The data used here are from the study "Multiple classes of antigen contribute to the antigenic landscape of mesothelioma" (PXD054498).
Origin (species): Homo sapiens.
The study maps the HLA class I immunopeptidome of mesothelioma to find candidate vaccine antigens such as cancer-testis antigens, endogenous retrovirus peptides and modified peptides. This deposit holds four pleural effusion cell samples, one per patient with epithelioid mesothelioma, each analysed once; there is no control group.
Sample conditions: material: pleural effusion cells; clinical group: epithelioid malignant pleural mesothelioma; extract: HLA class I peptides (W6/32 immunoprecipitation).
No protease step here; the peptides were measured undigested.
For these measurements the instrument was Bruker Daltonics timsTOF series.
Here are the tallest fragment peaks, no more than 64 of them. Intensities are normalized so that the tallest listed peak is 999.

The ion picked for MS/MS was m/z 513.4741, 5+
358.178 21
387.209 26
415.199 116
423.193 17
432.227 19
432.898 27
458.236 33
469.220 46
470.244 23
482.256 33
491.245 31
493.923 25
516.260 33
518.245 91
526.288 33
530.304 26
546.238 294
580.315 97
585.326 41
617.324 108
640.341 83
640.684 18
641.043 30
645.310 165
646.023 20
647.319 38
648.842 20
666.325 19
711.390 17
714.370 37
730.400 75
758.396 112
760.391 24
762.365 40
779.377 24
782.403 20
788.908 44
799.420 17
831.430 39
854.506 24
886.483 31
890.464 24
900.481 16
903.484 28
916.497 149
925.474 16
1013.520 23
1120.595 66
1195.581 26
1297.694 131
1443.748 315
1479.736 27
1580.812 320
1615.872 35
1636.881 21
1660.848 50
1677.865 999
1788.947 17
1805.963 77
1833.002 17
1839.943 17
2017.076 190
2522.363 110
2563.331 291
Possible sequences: {"SRNGMVLKPHFHKDWQRRVAT": "99%"}
Formula: C113H179N39O28S
Theoretical neutral mass: 2562.3502 Da
Error: -6.3 ppm
Share of listed intensity explained: 73%
Bond coverage: 12 of 20
Protein's organism: Homo sapiens
Precursor neutral mass: 2562.334 Da
Residues whose order the peaks leave open: S1-N3, W15-T21
Assignments: b_3 at 358.178, y_9^3+ at 387.209, b_4 at 415.199, y_10^3+ at 432.898, y_8^2+ at 516.260, a_5 at 518.245, b_5 at 546.238, y_9^2+ at 580.315, y_5-NH3 at 585.326, y_15^3+ at 640.341, y_15^3+ isotope at 640.684, b_6 at 645.310, y_10^2+ at 648.842, a_7 at 730.400, b_7 at 758.396, internal PHFHKD at 762.365, y_12-NH3^2+ at 782.403, b_8 at 886.483, y_14^2+ at 903.484, y_7 at 916.497, y_8-H2O at 1013.520, b_10 at 1120.595, y_11 at 1443.748, y_12 at 1580.812, y_13-NH3 at 1660.848, y_13 at 1677.865, y_14-NH3 at 1788.947, y_14 at 1805.963, parent at 2563.331